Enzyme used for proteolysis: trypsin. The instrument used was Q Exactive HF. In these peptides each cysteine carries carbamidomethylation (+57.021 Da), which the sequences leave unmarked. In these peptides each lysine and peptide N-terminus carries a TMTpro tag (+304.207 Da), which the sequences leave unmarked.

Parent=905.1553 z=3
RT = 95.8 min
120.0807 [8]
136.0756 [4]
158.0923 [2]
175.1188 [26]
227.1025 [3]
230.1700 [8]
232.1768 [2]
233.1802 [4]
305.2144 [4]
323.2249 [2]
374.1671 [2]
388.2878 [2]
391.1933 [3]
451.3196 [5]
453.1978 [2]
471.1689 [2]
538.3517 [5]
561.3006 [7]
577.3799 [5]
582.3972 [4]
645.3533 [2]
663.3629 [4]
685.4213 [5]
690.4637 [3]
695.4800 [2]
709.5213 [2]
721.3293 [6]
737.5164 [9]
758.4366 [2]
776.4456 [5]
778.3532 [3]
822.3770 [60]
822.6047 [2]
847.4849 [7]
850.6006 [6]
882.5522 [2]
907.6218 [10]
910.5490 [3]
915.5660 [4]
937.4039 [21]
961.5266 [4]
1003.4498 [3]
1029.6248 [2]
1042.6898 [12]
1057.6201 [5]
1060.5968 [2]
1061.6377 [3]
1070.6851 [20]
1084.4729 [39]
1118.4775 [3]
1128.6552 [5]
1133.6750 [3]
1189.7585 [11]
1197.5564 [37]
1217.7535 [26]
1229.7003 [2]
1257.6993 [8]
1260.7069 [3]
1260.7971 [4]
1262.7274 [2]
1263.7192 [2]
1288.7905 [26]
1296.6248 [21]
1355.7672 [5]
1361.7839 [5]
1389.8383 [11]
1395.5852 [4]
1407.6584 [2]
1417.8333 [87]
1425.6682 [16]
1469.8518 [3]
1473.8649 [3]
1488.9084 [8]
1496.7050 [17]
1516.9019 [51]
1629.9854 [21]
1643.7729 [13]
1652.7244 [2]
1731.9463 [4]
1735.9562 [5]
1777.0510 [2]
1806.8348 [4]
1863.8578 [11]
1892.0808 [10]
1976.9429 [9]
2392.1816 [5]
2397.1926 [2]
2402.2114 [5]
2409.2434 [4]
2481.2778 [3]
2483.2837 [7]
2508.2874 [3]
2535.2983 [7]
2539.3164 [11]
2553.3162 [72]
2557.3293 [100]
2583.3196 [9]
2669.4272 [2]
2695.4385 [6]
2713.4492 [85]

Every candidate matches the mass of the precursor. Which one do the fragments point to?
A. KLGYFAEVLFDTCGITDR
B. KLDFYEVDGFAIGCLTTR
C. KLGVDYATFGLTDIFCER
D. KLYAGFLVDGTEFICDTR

A, peptide KLGYFAEVLFDTCGITDR.

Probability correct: 99%
Interpreted peaks: 120.0807 [imm. F], 136.0756 [imm. Y], 158.0923 [y1-NH3], 175.1188 [y1], 305.2144 [cleaved tag], 374.1671 [y3-NH3], 391.1933 [y3], 561.3006 [y5], 709.5213 [a1], 721.3293 [y6], 737.5164 [b1], 822.3770 [y7], 822.6047 [a2], 850.6006 [b2], 907.6218 [b3], 937.4039 [y8], 1042.6898 [a4], 1070.6851 [b4], 1084.4729 [y9], 1189.7585 [a5], 1197.5564 [y10], 1217.7535 [b5], 1260.7971 [a6], 1288.7905 [b6], 1296.6248 [y11], 1389.8383 [a7], 1407.6584 [y12-H2O], 1417.8333 [b7], 1425.6682 [y12], 1488.9084 [a8], 1496.7050 [y13], 1516.9019 [b8], 1629.9854 [b9], 1643.7729 [y14], 1777.0510 [b10], 1806.8348 [y15], 1863.8578 [y16], 1892.0808 [b11], 1976.9429 [y17], 2713.4492 [p]
Likely co-fragmented peptide: QETLANVSAVNYDFEEEFFR, charge 3, m/z 904.78; its peaks: 663.3629 [b3], 776.4456 [b4], 847.4849 [b5], 961.5266 [b6], 1003.4498 [y7], 1060.5968 [b7], 1118.4775 [y8], 1395.5852 [y10], 1652.7244 [y13]